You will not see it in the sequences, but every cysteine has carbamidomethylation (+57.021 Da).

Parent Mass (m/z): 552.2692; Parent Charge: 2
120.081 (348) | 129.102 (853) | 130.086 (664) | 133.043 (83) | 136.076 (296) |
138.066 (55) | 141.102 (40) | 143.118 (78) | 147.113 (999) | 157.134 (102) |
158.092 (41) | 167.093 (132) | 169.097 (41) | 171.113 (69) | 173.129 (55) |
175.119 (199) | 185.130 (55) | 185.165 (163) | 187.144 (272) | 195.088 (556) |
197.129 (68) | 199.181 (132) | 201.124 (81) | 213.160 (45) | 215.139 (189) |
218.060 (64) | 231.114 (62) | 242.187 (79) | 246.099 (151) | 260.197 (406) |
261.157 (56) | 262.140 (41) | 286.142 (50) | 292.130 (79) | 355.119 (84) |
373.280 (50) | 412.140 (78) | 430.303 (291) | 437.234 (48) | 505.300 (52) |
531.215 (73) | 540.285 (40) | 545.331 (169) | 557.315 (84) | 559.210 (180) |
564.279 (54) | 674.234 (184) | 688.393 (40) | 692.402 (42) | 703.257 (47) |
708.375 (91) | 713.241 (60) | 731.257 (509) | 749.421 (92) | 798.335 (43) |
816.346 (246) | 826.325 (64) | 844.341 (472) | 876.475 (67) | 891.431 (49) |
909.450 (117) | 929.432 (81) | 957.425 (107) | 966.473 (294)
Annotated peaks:
y1 +K 147.113
y2 +L 260.197
y3 +L 373.280
y4 +G 430.303
y5 +N[Deamidated] 545.331
y6 +F 692.402
y7 +G 749.421
y8 +C 909.450
y9 +G 966.473
b2 +HG 195.088
b3 +C 355.119
b4 +G 412.140
b5 +F 559.210
b6 +N[Deamidated] 674.234
b7 +G 731.257
b8 +L 844.341
b9 +L 957.425
y1-H2O 129.102
y1-NH3 130.086
y2-H2O 242.187
b7-H2O 713.241
b8-H2O 826.325
a2 167.093
a5 531.215
a8 816.346
a9 929.432
internal-GL-CO 143.118
internal-GL 171.113
internal-GC 218.060
internal-N[Deamidated]GL 286.142
imm F 120.081
imm C(cam) 133.043
Likeliest peptide: HGCGFN[Deamidated]GLLK (confidence 99%)
Calculated mass: 1102.5230 Da; Precursor mass error: +0.8 ppm; Share of listed intensity explained: 73%; Cleavages seen: 9 of 9; Stretches of unproven order: none

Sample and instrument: Enzyme used for proteolysis: trypsin. Peptides were fragmented with HCD and the spectra were recorded on Q Exactive HF.